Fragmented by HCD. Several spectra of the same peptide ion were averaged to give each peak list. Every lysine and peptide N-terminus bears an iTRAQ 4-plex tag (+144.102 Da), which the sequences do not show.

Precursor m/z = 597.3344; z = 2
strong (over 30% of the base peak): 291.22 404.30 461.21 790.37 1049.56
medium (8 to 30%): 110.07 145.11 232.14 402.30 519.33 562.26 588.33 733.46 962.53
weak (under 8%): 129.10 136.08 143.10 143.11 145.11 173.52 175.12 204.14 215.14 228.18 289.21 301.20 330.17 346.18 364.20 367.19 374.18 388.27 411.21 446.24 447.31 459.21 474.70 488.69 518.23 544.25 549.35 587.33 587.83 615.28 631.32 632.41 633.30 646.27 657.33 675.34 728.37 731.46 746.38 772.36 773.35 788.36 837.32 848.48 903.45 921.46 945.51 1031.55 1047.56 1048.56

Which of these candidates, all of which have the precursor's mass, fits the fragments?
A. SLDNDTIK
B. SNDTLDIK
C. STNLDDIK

Candidate B, SNDTLDIK. Match counts for b and y ions: 6 for A, 14 for B and 8 for C.

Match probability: 0.99
Peaks accounted for: 291.22 = y1 | 404.30 = y2 | 519.33 = y3 | 632.41 = y4 | 733.46 = y5 | 848.48 = y6 | 962.53 = y7 | 232.14 = b1 | 346.18 = b2 | 461.21 = b3 | 562.26 = b4 | 675.34 = b5 | 790.37 = b6 | 903.45 = b7 | 945.51 = y7-NH3 | 544.25 = b4-H2O | 657.33 = b5-H2O | 772.36 = b6-H2O | 773.35 = b6-NH3 | 204.14 = a1 | 588.33 = parent-H2O++ | 215.14 = internal TL | 330.17 = internal DTL | 145.11 = whole tag